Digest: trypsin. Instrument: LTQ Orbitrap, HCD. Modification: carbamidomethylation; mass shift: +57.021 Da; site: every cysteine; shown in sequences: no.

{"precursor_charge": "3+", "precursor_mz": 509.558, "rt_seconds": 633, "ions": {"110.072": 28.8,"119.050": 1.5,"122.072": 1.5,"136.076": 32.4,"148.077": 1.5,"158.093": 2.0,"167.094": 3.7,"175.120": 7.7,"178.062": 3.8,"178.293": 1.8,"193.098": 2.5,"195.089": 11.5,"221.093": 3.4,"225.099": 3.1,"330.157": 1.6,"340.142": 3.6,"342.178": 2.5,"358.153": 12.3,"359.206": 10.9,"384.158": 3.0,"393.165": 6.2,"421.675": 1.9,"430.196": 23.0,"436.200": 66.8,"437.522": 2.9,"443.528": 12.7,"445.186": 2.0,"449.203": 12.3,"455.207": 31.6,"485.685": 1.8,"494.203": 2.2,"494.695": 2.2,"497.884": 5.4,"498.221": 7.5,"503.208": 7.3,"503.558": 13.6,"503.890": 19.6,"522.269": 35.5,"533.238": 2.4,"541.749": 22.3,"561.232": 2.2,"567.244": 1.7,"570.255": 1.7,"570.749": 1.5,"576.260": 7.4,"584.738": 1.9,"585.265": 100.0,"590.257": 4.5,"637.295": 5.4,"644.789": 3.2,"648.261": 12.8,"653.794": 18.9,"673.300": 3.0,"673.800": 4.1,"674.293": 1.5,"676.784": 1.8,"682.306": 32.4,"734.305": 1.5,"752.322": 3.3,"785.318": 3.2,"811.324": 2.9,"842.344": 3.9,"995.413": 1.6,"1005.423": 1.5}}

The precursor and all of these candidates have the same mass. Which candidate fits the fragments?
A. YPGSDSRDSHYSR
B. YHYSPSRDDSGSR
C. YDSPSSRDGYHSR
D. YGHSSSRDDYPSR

D. b and y ion matches: 3 for A, 4 for B, 3 for C and 15 for D.

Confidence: 0.99
Explained peaks: imm(H) (110.072), imm(Y) (136.076), y1-NH3 (158.093), internal GH-CO (167.094), y1 (175.120), a2 (193.098), internal GH (195.089), b2 (221.093), internal HS (225.099), a3 (330.157), b3-H2O (340.142), y3-NH3 (342.178), b3 (358.153), y3 (359.206), y11^3 (436.200), b4 (445.186), y12^3 (455.207), b9-H2O^2 (494.203), b9-NH3^2 (494.695), b9^2 (503.208), p-H2O^3 (503.558), p-NH3^3 (503.890), y4 (522.269), y9-NH3^2 (533.238), y9^2 (541.749), y10-H2O^2 (576.260), b10^2 (584.738), y10^2 (585.265), y5 (637.295), y11-H2O^2 (644.789), y11^2 (653.794), y12-H2O^2 (673.300), y12-H2O^2 iso1 (673.800), b12^2 (676.784), y12^2 (682.306), y6 (752.322)